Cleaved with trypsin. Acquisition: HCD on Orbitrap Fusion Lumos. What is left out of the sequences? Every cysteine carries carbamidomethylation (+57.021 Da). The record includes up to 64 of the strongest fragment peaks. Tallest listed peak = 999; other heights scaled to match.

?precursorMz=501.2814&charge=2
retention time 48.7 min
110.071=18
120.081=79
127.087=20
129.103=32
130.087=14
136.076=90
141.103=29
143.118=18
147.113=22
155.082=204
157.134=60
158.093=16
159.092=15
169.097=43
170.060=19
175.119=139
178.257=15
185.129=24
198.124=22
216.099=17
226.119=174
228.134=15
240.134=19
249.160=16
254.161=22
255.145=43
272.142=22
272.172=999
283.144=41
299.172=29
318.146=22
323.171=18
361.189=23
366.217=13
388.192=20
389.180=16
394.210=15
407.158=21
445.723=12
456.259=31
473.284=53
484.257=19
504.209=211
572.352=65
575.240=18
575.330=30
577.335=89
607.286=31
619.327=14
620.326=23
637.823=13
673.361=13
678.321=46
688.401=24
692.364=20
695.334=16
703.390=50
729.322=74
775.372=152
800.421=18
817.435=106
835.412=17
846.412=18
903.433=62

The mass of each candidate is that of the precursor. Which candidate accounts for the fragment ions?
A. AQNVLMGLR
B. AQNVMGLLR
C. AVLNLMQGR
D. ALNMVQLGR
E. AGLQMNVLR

D, i.e. ALNMVQLGR.

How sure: 0.99
Ions assigned: 157.134 = a2+, 158.093 = y1-NH3+, 175.119 = y1+, 185.129 = b2+, 299.172 = b3+, 456.259 = y4-NH3+, 473.284 = y4+, 572.352 = y5+, 703.390 = y6+, 817.435 = y7+